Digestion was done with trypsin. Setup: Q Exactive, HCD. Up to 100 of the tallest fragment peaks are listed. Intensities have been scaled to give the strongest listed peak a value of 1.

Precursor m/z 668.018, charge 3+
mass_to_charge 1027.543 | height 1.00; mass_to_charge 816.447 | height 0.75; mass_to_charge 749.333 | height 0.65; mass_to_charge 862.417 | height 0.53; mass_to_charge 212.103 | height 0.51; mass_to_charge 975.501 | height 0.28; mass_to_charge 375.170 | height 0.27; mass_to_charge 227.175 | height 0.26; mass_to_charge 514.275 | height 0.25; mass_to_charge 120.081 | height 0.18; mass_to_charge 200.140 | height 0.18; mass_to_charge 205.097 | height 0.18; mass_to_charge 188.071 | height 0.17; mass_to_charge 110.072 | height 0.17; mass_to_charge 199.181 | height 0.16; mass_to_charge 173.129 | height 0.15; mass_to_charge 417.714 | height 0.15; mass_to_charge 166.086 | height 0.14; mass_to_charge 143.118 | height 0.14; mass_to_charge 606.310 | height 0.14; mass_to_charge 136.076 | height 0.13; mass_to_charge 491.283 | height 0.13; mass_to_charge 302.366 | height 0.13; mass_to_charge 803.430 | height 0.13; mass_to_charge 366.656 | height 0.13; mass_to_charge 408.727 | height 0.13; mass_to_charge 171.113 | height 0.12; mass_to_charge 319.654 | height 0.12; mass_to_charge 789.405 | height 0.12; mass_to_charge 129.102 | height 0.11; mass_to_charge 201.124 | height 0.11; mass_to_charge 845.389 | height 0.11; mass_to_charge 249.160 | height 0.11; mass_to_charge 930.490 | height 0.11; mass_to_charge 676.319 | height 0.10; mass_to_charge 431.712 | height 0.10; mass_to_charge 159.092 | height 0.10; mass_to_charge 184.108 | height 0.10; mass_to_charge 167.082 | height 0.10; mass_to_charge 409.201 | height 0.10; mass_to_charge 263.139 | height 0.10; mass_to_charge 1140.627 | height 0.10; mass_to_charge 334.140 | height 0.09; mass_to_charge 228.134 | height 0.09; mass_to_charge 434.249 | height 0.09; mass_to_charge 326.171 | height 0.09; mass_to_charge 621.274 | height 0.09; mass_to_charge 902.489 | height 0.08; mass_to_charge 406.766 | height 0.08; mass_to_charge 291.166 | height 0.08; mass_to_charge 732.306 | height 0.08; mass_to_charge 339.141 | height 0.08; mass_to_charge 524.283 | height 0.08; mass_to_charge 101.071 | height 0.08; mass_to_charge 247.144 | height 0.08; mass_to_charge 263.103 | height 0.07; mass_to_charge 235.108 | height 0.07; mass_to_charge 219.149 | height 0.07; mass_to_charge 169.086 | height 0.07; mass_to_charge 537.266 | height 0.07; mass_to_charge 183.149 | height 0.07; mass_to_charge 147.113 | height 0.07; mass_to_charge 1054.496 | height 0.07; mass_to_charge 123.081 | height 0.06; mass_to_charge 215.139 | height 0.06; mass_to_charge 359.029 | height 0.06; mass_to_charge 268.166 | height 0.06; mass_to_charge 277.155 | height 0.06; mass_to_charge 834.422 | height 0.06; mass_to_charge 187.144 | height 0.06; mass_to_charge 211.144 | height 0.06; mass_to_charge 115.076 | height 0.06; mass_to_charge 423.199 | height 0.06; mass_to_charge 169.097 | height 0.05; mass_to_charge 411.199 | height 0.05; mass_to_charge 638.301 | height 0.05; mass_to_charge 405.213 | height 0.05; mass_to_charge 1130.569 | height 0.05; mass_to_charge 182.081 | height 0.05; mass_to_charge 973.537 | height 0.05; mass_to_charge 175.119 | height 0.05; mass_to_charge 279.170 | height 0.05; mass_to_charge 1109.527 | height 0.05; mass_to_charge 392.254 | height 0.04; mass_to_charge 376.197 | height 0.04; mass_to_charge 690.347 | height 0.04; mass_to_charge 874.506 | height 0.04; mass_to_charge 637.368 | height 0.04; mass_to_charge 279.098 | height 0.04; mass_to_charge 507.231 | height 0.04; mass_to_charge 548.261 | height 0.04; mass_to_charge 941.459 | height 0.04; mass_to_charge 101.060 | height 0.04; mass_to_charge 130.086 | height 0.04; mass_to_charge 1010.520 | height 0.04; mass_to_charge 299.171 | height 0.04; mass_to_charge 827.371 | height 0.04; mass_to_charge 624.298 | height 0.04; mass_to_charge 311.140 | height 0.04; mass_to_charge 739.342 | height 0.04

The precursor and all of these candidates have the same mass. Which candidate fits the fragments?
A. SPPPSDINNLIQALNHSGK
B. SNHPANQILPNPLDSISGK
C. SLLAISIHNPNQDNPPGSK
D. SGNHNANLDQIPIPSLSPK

B fits best. Matched fragment ions of the b and y series: 2 for A, 19 for B, 3 for C and 1 for D.

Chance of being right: 99%
Annotated peaks:
* 101.07 = imm. Q
* 110.07 = imm. H
* 129.10 = y1-H2O
* 130.09 = y1-NH3
* 147.11 = y1
* 169.10 = internal-PA
* 173.13 = internal-SI-CO
* 183.15 = internal-LP-CO
* 184.11 = internal-PN-CO
* 199.18 = internal-IL-CO
* 201.12 = internal-SI
* 211.14 = internal-LP
* 212.10 = internal-PN
* 227.18 = internal-IL
* 291.17 = y3
* 311.14 = b6(2+)
* 326.17 = internal-PLD
* 339.14 = b3
* 366.66 = b7-NH3(2+)
* 375.17 = b7(2+)
* 408.73 = y8(2+)
* 411.20 = internal-PANQ
* 423.20 = b8-NH3(2+)
* 431.71 = b8(2+)
* 491.28 = y5
* 507.23 = b5
* 514.28 = y10(2+)
* 524.28 = internal-PANQI
* 537.27 = internal-PNPLD
* 606.31 = y6
* 621.27 = b6
* 624.30 = internal-PNPLDS
* 637.37 = internal-PANQIL
* 732.31 = b7-NH3
* 749.33 = b7
* 816.45 = y8
* 834.42 = a8
* 845.39 = b8-NH3
* 862.42 = b8
* 930.49 = y9
* 975.50 = b9
* 1010.52 = y10-NH3
* 1027.54 = y10
* 1140.63 = y11